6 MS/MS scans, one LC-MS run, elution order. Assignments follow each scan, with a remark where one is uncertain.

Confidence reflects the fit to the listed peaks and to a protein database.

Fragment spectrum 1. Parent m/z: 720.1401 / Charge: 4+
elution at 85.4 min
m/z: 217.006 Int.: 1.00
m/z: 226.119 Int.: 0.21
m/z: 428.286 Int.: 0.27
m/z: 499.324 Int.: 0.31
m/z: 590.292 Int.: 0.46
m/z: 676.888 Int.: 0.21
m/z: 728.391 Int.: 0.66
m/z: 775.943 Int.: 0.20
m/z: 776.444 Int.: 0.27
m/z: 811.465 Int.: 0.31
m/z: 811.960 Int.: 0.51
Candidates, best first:
1) YRVVTNLQALGHVVAVTGDGVNDAPALK 0.60
2) something unlisted 0.40
Fragment annotation:
y4	428.286
y5	499.324
y7	728.391
b14^2+	775.943
b14^2+ 13C	776.444
b15^2+	811.465
b15^2+ 13C	811.960

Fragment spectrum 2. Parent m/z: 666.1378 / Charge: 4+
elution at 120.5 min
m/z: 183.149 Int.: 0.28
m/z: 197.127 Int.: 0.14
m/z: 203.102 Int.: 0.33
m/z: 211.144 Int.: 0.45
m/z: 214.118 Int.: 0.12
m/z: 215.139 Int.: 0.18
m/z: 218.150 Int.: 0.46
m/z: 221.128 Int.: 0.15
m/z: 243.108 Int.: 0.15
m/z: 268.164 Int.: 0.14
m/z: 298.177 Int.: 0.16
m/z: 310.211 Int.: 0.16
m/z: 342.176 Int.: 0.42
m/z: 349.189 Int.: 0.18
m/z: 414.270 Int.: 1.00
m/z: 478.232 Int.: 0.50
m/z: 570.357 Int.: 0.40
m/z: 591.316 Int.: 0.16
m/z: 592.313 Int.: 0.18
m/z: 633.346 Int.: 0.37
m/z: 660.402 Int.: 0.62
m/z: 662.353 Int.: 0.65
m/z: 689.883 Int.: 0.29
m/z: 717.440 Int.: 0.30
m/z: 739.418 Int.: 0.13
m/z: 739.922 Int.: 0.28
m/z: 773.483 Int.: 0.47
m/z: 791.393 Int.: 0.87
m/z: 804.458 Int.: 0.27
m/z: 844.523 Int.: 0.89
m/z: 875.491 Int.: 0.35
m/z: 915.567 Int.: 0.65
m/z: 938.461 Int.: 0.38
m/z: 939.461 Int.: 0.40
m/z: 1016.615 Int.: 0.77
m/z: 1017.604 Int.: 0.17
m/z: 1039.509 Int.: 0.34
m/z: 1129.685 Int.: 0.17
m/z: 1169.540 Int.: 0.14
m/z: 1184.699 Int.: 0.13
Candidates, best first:
1) HSTGGVGDKVTLILVPLVASFGVPVAK 0.90
Bond coverage: 10 of 26 | Source protein: Pyrimidine-nucleoside phosphorylase (IGS65_002650, A0AAX1K3S3) | Protein's organism: Streptococcus mutans
Fragment annotation:
y2	218.150
int. PVA	268.164
int. LVP	310.211
y4	414.270
y6	570.357
b13^2+	633.346
b14^2+	689.883
b15^2+	739.418
y8	804.458
y9	875.491
b10	938.461
b10 13C	939.461
b11	1039.509
y12	1184.699
Probably mixed in: VNQIGTLTETFEAIEMAK/3 at m/z 665.68, with b2 214.118, b3 342.176, y3 349.189, y4 478.232, y5 591.316, y6 662.353, y7 791.393

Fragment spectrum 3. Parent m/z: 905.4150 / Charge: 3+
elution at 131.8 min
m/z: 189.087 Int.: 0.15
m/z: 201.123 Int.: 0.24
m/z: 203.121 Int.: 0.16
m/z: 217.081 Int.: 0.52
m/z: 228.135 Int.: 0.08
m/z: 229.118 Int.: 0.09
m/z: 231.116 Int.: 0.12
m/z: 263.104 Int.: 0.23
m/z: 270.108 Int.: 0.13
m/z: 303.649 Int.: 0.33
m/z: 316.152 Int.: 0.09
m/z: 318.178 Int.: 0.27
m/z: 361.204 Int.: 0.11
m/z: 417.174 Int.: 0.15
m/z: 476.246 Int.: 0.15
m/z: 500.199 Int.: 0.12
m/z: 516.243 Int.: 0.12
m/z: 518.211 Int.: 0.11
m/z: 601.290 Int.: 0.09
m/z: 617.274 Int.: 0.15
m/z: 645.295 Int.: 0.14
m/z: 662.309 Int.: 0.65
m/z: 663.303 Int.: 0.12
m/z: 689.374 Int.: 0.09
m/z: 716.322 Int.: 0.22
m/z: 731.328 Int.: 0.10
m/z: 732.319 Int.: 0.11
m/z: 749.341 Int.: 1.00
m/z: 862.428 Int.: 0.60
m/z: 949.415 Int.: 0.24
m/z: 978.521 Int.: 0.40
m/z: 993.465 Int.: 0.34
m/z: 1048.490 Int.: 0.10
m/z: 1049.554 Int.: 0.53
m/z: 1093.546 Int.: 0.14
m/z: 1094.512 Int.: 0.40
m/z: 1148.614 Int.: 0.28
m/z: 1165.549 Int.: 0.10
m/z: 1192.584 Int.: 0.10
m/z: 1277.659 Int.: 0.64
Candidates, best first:
1) SEVSDVFNAVIDGTDATMLSGESANGK 0.90
Bond coverage: 14 of 26 | Source protein: Pyruvate kinase (pyk, A0AAX1K3G1) | Protein's organism: Streptococcus mutans
Fragment annotation:
a2	189.087
int. LS	201.123
b2	217.081
int. EV	229.118
b3	316.152
y3	318.178
y5	476.246
b5-H2O	500.199
b5	518.211
b6	617.274
y7	662.309
y8-H2O	731.328
y8-NH3	732.319
y8	749.341
y9	862.428
b9	949.415
y10	993.465
b10	1048.490
y11	1094.512
y12	1165.549

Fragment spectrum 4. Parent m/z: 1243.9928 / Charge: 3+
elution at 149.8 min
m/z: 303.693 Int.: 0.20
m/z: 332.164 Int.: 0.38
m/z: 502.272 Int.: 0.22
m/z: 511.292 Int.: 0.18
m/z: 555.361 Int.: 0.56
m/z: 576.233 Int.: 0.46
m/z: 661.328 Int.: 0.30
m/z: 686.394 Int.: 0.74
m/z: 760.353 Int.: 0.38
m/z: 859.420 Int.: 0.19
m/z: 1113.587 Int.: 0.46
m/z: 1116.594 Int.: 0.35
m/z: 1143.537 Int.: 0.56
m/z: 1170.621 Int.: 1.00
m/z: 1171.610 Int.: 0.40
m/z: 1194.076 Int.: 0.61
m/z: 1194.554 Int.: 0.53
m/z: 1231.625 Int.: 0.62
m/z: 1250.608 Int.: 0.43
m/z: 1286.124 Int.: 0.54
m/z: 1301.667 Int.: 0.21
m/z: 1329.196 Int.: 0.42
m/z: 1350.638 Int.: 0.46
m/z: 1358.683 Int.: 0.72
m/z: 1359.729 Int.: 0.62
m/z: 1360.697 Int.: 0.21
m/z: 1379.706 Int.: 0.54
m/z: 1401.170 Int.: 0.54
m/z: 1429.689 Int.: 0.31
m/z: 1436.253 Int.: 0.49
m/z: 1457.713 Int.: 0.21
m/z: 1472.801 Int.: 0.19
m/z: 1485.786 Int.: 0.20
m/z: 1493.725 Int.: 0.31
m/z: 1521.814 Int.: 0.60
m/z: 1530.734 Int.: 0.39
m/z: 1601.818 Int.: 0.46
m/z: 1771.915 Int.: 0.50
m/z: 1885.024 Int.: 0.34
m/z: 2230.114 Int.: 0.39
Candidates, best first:
1) AM(+15.99)LEDIAVLTGGTVITEDLGLELKDTTIDALGQAAR 0.90
Bond coverage: 15 of 35 | Source protein: Chaperonin GroEL (groEL, Q8CWW6) | Protein's organism: Streptococcus mutans
Fragment annotation:
b3	332.164
y5	502.272
b5	576.233
y7	686.394
b7	760.353
b8	859.420
y11	1116.594
y12	1231.625
y26^2+	1329.196
y13	1359.729
y27^2+	1379.706
y28^2+	1436.253
y14	1472.801
y29^2+	1485.786
b16	1601.818
y18	1885.024
y21	2230.114

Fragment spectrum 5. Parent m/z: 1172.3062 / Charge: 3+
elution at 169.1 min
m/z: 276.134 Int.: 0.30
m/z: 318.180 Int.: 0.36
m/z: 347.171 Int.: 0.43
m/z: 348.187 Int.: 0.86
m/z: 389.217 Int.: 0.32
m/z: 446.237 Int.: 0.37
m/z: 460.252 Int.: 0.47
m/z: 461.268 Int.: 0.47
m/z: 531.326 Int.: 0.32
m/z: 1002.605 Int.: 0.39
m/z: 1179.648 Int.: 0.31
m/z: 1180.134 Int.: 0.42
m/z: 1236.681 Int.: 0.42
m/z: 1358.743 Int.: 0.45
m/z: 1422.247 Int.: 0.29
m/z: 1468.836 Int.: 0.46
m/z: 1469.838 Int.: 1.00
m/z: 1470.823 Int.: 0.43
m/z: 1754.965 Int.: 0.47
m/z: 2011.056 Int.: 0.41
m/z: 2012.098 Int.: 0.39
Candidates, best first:
1) AVAGFLLENEIAYIQEAVDNPVRPFIAILGGSK 0.60
2) something unlisted 0.40
Fragment annotation:
int. AGF	276.134
int. GFL	318.180
y4	348.187
int. AGFL	389.217
b5	446.237
y5	461.268
y10	1002.605
y22^2+	1179.648
y26^2+	1422.247
y14	1468.836

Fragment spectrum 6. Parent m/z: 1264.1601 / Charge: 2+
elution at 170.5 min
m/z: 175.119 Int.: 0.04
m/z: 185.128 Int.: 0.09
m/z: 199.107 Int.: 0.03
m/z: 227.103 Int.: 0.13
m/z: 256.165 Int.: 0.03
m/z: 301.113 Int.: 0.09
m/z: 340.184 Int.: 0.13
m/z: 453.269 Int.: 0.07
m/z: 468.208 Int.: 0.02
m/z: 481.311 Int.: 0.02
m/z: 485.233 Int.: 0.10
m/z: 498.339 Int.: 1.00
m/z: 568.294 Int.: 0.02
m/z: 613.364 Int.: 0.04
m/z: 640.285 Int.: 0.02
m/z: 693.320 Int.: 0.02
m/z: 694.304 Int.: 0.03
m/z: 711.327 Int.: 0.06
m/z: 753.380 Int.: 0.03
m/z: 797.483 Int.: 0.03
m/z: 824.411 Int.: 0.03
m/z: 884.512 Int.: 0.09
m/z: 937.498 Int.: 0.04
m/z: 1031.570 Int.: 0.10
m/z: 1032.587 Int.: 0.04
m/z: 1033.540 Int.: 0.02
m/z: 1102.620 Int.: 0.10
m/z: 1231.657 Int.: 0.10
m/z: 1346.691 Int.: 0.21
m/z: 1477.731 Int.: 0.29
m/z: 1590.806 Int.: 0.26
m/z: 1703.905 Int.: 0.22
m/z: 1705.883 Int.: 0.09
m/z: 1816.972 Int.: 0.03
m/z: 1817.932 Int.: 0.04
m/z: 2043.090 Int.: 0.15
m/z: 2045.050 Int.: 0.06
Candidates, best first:
1) ALANDPEILLMDEAFSALDPLIR 0.99
Bond coverage: 16 of 22 | Source protein: Quaternary amine transport ATP-binding protein (IGS65_002935, A0AAX1K3U8) | Protein's organism: Streptococcus mutans
Fragment annotation:
y1	175.119
b2	185.128
int. PE-CO	199.107
int. PE	227.103
b3	256.165
int. AND	301.113
int. PEI	340.184
int. PEIL	453.269
b5-NH3	468.208
y4-NH3	481.311
b5	485.233
y4	498.339
y5	613.364
b7-H2O	693.320
b7-NH3	694.304
b7	711.327
y7	797.483
b8	824.411
y8	884.512
b9	937.498
y9	1031.570
b10-H2O	1032.587
b10-NH3	1033.540
y10	1102.620
y11	1231.657
y12	1346.691
y13	1477.731
y14	1590.806
y15	1703.905
y16	1816.972
y18	2043.090

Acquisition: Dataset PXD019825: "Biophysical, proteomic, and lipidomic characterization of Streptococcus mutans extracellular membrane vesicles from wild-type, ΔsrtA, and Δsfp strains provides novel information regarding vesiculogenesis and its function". The sample analysed here came from Streptococcus mutans serotype C. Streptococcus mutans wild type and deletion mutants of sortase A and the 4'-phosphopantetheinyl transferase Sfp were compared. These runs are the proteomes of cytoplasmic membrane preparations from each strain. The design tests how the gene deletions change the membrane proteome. Sample conditions: material: cytoplasmic membrane; medium: Terleckyj defined medium; genotype: sfp deletion. The peptides result from digestion with trypsin. Data acquired on Q Exactive HF.